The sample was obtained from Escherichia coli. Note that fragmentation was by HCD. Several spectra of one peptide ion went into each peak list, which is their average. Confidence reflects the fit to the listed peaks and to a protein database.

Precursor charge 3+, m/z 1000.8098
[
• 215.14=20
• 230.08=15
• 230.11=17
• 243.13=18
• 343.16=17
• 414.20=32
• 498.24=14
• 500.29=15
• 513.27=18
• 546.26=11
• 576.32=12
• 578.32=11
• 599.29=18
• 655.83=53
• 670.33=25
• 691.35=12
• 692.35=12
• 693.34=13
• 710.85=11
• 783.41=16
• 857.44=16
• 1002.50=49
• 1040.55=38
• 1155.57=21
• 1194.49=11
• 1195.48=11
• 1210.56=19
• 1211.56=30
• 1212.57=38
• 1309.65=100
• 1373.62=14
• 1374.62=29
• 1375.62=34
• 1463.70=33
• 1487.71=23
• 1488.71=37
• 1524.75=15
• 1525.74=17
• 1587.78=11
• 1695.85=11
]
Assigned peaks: 498.24: y4 | 599.29: y5 | 670.33: y6 | 783.41: y7 | 1040.55: y10 | 1155.57: y11 | 1212.57: y12 | 1309.65: y13 | 1524.75: y15 | 710.85: y14-NH3(2+) | 230.08: int(GN[Deamidated]G) | 1525.74: y15 M+1
Peptide candidates:
1. TANSMNC[Carbamidomethyl]LTEALGLSQPGN[Deamidated]GSLLATHADR (highly likely)
Explained intensity: 36%; Bonds covered: 9 of 28; Protein: Dihydroxy-acid dehydratase (ilvD, P05791); Protein's organism: Escherichia coli